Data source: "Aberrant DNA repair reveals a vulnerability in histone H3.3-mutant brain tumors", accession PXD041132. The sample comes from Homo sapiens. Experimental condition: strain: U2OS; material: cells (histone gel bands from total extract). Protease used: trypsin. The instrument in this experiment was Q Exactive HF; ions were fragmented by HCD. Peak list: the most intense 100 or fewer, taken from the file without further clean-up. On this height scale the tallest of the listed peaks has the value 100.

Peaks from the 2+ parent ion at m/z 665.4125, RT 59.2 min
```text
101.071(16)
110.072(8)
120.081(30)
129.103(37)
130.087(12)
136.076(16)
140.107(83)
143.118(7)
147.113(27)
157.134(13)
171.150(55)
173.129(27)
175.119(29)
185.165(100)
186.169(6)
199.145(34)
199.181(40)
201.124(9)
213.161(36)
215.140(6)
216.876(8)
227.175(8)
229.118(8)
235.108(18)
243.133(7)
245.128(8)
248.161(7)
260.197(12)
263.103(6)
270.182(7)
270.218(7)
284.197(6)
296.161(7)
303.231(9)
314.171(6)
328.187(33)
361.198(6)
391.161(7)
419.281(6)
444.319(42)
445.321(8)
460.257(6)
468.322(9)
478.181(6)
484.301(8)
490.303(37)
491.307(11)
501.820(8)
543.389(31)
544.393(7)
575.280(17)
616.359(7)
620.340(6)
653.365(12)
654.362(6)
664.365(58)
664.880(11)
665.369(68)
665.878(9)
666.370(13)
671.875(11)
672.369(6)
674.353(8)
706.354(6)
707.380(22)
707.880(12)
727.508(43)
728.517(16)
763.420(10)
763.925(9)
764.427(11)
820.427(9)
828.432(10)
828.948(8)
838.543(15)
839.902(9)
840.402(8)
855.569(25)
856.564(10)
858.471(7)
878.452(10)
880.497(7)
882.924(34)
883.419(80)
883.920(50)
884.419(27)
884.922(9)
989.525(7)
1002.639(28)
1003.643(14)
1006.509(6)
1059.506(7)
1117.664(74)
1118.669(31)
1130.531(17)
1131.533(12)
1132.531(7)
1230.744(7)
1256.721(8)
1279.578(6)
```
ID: VLDFQK[Propionyl]VK[Propionyl]LK [probable, 90%]
Mods: propionylation on K6 and propionylation on K8 | Molecular formula: C64H108N14O16 | Explained intensity: 38% | Bond coverage: 9 of 9 | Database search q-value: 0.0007 | Protein's organism: Homo sapiens | Measured neutral mass: 1328.810 Da | Stretches of unproven order: none
Peak identities: 147.113: y1 +K; 260.197: y2 +L; 444.319: y3 +K[Propionyl]; 543.389: y4 +V; 727.508: y5 +K[Propionyl]; 855.569: y6 +Q; 1002.639: y7 +F; 501.820: y7++; 1117.664: y8 +D; 1230.744: y9 +L; 213.161: b2 +VL; 328.187: b3 +D; 129.103: y1-H2O; 130.087: y1-NH3; 838.543: y6-NH3; 185.165: a2; 391.161: int. DFQ; 460.257: int. FQK[Propionyl]; 468.322: int. K[Propionyl]VK[Propionyl]; 575.280: int. DFQK[Propionyl]; 101.071: Imm-Q; 120.081: Imm-F; 186.169: a2 isotope; 445.321: y3 isotope; 544.393: y4 isotope; 728.517: y5 isotope; 1003.643: y7 isotope; 1118.669: y8 isotope